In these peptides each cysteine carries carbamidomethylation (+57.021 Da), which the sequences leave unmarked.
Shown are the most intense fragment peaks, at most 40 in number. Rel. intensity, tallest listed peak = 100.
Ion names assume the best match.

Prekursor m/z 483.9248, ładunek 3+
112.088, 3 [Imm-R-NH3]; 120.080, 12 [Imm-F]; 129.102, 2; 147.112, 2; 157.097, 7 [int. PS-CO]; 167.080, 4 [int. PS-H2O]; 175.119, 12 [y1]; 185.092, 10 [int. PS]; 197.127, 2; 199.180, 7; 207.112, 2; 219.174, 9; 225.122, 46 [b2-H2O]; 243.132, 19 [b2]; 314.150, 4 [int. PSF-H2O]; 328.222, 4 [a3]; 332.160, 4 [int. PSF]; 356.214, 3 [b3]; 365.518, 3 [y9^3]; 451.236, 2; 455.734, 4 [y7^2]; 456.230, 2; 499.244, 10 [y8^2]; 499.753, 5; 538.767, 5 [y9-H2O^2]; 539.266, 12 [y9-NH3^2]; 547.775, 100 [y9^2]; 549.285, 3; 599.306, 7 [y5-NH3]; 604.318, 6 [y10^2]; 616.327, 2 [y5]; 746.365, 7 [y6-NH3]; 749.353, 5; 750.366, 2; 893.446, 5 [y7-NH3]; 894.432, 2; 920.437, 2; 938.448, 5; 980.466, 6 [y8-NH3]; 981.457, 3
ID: (+42.01)-SLIPSFFGNNRR
ID confidence: 99%
Cleavages seen: 6 of 11
Precursor neutral mass: 1448.753 Da

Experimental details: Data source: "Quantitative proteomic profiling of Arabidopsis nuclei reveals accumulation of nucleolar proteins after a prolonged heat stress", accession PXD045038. Sample source (organism): Arabidopsis thaliana. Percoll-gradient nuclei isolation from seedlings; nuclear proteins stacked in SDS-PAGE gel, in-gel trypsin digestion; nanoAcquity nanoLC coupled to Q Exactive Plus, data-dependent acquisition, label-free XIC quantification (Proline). Sample details: strain: Col-0; material: seedling nuclei; time: 15-day-old seedlings; medium: MS medium with 1% sucrose; extract: nuclear protein extract. Cleaved with trypsin. The mass spectrometer was Q Exactive Plus.